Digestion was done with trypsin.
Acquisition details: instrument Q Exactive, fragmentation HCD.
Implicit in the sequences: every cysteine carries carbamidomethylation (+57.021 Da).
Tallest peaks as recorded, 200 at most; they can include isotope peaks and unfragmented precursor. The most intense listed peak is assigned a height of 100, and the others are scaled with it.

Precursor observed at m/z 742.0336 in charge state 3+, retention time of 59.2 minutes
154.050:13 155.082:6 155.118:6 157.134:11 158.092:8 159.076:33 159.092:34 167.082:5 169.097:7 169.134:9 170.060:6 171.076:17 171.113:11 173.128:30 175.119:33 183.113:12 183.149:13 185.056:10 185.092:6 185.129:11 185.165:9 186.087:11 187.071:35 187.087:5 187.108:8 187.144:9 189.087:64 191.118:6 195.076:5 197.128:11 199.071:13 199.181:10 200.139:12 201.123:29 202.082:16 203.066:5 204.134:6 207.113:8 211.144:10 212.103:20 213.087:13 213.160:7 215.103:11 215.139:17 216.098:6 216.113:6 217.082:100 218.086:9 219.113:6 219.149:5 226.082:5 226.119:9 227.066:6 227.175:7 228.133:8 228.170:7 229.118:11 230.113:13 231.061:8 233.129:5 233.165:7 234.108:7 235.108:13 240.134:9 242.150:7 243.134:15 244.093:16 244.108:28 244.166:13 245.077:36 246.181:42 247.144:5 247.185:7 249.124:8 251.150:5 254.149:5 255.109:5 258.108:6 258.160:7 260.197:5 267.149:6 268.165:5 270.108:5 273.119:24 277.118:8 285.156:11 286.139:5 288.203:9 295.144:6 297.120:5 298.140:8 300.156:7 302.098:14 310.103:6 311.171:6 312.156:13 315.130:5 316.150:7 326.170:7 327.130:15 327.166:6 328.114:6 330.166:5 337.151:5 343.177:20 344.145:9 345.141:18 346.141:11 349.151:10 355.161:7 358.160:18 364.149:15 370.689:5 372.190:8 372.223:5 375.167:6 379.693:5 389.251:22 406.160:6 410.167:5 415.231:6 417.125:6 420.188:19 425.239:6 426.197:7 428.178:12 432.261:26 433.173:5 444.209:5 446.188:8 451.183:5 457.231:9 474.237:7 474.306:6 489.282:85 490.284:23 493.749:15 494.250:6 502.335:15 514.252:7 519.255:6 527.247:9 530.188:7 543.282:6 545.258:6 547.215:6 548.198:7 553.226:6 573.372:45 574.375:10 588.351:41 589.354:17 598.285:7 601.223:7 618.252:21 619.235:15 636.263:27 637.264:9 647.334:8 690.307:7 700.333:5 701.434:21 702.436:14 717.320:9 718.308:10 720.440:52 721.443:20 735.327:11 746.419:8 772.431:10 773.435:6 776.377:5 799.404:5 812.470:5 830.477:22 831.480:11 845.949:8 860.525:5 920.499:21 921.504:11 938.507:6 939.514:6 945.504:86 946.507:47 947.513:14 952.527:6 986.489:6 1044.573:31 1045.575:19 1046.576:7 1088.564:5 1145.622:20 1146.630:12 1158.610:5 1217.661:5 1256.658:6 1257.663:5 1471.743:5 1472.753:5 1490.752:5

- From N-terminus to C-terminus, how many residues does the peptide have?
  Number of residues: 20.

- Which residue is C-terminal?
  Lysine, written K.

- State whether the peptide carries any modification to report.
  No.

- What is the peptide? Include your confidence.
  1) SEFSNAVTDQTVDELVGWVK	near certain

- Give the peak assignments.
  immonium W	159.092
a_2	189.087
b_2-H2O	199.071
b_2	217.082
b_2 iso1	218.086
y_2-H2O	228.170
y_2	246.181
y_2 iso1	247.185
int. SNA-H2O	255.109
int. SNA	273.119
int. NAV	285.156
int. VTD-H2O	298.140
int. VTD	316.150
int. TDQ-H2O	327.130
int. VGW	343.177
int. VDE	344.145
int. TDQ	345.141
int. FSN	349.151
int. DEL	358.160
b_3	364.149
int. SNAV	372.190
y_3-NH3	415.231
int. FSNA	420.188
y_3	432.261
b_4-H2O	433.173
int. VTDQ	444.209
int. TDQT	446.188
b_4	451.183
int. VDEL	457.231
y_4	489.282
y_4 iso1	490.284
b_5-H2O	547.215
b_5-NH3	548.198
y_5	588.351
y_5 iso1	589.354
b_6-H2O	618.252
b_6-NH3	619.235
b_6	636.263
b_6 iso1	637.264
y_6	701.434
y_6 iso1	702.436
b_7-H2O	717.320
b_7-NH3	718.308
b_7	735.327
y_7-H2O	812.470
y_7	830.477
y_7 iso1	831.480
y_8	945.504
y_8 iso1	946.507
y_8 iso2	947.513
y_9	1044.573
y_9 iso1	1045.575
y_9 iso2	1046.576
y_10	1145.622
y_10 iso1	1146.630
y_11-NH3	1256.658
y_11-NH3 iso1	1257.663
y_13-H2O	1471.743
y_13-H2O iso1	1472.753

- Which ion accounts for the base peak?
  The ion b_2 gives the peak at m/z 217.082; it corresponds to the first 2 residues (SE), charge 1+.